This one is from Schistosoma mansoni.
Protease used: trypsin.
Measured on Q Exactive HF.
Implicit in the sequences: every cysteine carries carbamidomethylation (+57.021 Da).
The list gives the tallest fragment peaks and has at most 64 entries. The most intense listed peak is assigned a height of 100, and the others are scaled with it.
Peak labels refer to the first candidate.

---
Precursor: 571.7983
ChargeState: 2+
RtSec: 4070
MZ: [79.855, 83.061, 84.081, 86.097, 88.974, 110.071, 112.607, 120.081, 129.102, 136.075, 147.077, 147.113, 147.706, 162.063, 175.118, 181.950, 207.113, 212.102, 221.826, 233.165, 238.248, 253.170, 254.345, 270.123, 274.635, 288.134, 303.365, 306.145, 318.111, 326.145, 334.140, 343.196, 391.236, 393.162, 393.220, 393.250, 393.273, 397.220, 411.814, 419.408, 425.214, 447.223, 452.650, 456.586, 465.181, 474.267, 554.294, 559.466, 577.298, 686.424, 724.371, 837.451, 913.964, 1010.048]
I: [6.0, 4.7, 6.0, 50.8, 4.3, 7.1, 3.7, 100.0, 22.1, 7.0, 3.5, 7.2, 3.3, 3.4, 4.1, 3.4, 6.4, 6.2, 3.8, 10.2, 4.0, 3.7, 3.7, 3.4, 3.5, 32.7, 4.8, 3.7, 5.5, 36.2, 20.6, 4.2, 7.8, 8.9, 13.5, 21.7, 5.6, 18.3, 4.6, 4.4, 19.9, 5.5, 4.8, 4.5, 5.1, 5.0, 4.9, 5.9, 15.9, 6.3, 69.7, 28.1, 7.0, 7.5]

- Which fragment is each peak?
  147.113 = y1; 391.236 = y3; 577.298 = y5; 724.371 = y6; 837.451 = y7; 306.145 = b3; 129.102 = y1-H2O; 288.134 = b3-H2O; 318.111 = internal-GEM; 334.140 = internal-FGE; 447.223 = internal-IFGE; 465.181 = internal-FGEM; 84.081 = K-NH3 immonium; 86.097 = L/I immonium; 120.081 = F immonium

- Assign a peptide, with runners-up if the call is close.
  ASFIFGEMLK (0.99)

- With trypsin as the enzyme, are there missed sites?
  Zero missed sites.